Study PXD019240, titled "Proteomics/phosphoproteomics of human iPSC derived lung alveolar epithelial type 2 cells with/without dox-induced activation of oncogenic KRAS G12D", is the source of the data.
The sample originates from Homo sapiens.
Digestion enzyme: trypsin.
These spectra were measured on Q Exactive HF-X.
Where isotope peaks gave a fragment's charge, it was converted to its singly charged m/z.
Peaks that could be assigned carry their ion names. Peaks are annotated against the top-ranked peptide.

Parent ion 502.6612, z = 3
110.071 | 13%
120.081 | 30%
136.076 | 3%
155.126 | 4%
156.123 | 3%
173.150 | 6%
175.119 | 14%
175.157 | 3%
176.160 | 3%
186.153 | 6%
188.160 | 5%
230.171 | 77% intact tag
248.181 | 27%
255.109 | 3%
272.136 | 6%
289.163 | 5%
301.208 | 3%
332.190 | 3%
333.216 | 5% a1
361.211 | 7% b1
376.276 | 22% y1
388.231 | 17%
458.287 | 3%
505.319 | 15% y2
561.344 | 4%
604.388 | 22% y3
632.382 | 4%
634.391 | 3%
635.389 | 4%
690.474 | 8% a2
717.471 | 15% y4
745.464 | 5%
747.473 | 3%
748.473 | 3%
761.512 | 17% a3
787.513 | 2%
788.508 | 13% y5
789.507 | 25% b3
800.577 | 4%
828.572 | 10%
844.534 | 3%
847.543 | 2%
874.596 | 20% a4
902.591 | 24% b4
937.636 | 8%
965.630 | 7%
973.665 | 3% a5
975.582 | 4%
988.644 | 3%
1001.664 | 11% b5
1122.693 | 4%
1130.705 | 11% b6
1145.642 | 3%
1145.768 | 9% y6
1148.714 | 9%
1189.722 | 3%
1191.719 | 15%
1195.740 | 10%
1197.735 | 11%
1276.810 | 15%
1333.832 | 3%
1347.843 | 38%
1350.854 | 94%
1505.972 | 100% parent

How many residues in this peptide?
Peptide length = 7 residues.

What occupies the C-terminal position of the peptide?
Lysine, symbol K.

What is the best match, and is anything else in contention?
(tmt)-MK(tmt)AIVEK(tmt)
Confidence: 99%

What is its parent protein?
X-ray repair cross-complementing protein 6 (XRCC6, P12956), residues 462 to 468.

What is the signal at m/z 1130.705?
The peak at m/z 1130.705 belongs to b6, i.e. the first 6 residues (MKAIVE), charge 1+.

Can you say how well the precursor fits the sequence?
The calculated m/z is 502.6613, so the error is -0.1 ppm.